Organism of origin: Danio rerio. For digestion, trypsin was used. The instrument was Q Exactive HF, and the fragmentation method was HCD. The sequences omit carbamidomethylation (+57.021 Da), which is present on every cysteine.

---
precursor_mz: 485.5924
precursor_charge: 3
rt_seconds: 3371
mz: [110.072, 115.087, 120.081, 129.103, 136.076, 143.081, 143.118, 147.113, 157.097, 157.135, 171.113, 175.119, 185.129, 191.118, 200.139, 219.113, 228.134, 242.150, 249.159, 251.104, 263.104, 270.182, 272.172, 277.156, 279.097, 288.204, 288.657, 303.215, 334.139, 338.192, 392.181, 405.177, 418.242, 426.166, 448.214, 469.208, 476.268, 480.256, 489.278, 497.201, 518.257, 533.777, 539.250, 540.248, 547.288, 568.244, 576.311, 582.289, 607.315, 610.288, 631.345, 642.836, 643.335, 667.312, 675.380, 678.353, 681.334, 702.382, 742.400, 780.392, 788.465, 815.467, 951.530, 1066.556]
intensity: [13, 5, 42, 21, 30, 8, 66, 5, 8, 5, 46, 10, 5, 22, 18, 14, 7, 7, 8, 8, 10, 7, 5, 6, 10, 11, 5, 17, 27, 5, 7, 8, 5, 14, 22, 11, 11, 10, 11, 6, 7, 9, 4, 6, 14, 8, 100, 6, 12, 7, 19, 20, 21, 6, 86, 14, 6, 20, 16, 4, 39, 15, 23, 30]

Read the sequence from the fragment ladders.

Given a precursor m/z of 485.5924 and a charge of 3+, the neutral mass equals 1453.755 Da.

y ions in order from the C-terminus, measured from water plus a proton (19.018):
y1 147.113: +128.095 = K
y2 303.215: +156.102 = R
y3 418.242: +115.027 = D
y4 489.278: +71.036 = A
y5 576.311: +87.033 = S
y6 675.380: +99.069 = V
y7 788.465: +113.085 = L/I
y8 951.530: +163.065 = Y
y9 1066.556: +115.026 = D
Step from the final y ion to the whole peptide (MH+): 388.21 = a stretch that the mass alone does not identify

Reading from the N-terminal end, the b series starts at a proton (1.007):
b2 171.113: +170.106 = possibly A + V, or G + L/I (order not shown)
b3 242.150: +71.037 = A
b(n) 667.312: +425.162 = a stretch that the mass alone does not identify
b(n) 780.392: +113.080 = L/I

Joining the ladders at b 242.150 and y 1066.556: 147.06 = F

From these steps alone: [170.106 Da]AFDYLVSADRK. Read L as L or I.

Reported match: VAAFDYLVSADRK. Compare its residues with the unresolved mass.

170.106 = VA (calculated 170.106)
Calculated mass 1453.757 Da; observed 1453.755 Da.

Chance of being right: 99%
Peak labels: {"int. AA-CO": 115.087, "imm. F": 120.081, "y1-H2O": 129.103, "imm. Y": 136.076, "int. AA": 143.081, "a2": 143.118, "y1": 147.113, "b2": 171.113, "int. AF-CO": 191.118, "int. AF": 219.113, "b3": 242.150, "int. YL-CO": 249.159, "int. DY-CO": 251.104, "int. FD": 263.104, "int. YL": 277.156, "int. DY": 279.097, "y5++": 288.657, "y2": 303.215, "int. AFD": 334.139, "y6++": 338.192, "int. DYL": 392.181, "int. AAFD": 405.177, "y3": 418.242, "int. FDY": 426.166, "y8++": 476.268, "y4": 489.278, "int. AFDY": 497.201, "y9++": 533.777, "int. FDYL": 539.250, "y5": 576.311, "y10++": 607.315, "y11++": 642.836, "y11++ isotope": 643.335, "b6": 667.312, "y6": 675.380, "y12++": 678.353, "b7": 780.392, "y7": 788.465, "y8": 951.530, "y9": 1066.556}